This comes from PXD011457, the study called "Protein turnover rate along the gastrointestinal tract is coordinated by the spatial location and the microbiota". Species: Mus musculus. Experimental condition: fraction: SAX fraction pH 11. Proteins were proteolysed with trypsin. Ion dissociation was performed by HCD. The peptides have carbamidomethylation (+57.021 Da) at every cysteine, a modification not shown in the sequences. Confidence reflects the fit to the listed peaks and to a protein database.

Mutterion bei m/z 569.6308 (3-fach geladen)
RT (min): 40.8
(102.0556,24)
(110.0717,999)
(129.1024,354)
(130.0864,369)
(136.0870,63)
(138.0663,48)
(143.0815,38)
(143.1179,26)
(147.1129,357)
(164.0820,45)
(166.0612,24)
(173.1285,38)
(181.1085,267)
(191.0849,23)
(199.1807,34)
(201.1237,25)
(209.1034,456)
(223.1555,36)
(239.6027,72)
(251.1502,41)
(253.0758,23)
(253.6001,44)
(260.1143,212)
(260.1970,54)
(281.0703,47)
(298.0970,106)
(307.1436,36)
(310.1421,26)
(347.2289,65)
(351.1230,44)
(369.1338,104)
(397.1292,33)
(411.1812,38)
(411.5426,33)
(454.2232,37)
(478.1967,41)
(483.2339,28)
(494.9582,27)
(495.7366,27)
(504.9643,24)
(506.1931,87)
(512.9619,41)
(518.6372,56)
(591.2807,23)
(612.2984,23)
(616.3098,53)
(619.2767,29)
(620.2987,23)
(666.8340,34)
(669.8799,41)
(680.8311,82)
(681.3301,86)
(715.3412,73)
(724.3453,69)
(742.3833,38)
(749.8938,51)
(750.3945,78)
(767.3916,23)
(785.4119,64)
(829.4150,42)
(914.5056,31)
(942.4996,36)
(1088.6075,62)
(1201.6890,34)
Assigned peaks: [(147.11, "y1"), (260.20, "y2"), (347.23, "y3"), (1088.61, "y9"), (1201.69, "y10"), (669.88, "y11(2+)"), (749.89, "y12(2+)"), (785.41, "y13(2+)"), (209.10, "b2"), (369.13, "b3"), (506.19, "b4"), (253.60, "b4(2+)"), (619.28, "b5"), (310.14, "b5(2+)"), (495.74, "b8(2+)"), (616.31, "b10(2+)"), (680.83, "b11(2+)"), (724.35, "b12(2+)"), (129.10, "y1-18"), (130.09, "y1-17"), (351.12, "b3-18"), (715.34, "b12-18(2+)"), (181.11, "a2"), (478.20, "a4"), (591.28, "a5"), (173.13, "internal LS-28"), (201.12, "internal LS"), (223.16, "internal HL-28"), (251.15, "internal HL"), (298.10, "internal CH"), (411.18, "internal CHL"), (102.06, "imm(E)"), (110.07, "imm(H)"), (681.33, "b11(2+) isotope"), (750.39, "y12(2+) isotope")]
Proposed peptide: HACHLSQRLQESLK
Match confidence: secure, 99%
Modified residues: only the fixed ones
Elemental formula: C71H119N25O22S
Theoretical neutral mass: 1705.8682 Da
Error: +1.4 ppm
Backbone bonds with an ion: 10 of 13
Measured neutral mass: 1705.871 Da